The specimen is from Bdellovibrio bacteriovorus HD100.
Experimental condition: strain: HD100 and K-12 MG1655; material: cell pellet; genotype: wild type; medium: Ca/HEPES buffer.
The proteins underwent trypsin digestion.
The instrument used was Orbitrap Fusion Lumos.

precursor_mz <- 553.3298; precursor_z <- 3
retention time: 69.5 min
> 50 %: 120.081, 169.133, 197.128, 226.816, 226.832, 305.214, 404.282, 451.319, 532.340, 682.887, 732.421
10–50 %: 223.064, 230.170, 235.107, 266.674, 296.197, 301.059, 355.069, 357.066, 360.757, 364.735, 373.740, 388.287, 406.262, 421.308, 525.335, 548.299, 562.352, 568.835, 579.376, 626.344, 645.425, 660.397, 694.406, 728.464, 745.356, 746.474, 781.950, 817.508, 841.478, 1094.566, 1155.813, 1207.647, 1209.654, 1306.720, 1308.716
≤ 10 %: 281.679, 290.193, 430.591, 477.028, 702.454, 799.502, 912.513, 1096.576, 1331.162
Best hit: [TMTpro]-VQLTAFDQK[TMTpro] (99%)
Elemental formula: C63[13C]14H126N14[15N]4O21
Theoretical neutral mass: 1656.9696 Da
Mass error: -1.2 ppm
Bonds covered: 8 of 8
From protein: Uncharacterized protein (Bd3742, Q6MH21)
Protein's organism: Bdellovibrio bacteriovorus
Peak identities: y1 451.319; b2 532.340; b1 404.282; imm. F 120.081; cleaved tag 305.214; b3 645.425; y2 579.376; y2-NH3 562.352; y3 694.406; b5 817.508; b4-H2O 728.464; b4 746.474; y4 841.478; b5-H2O 799.502; y5 912.513; y2²⁺ 290.193; y2-NH3²⁺ 281.679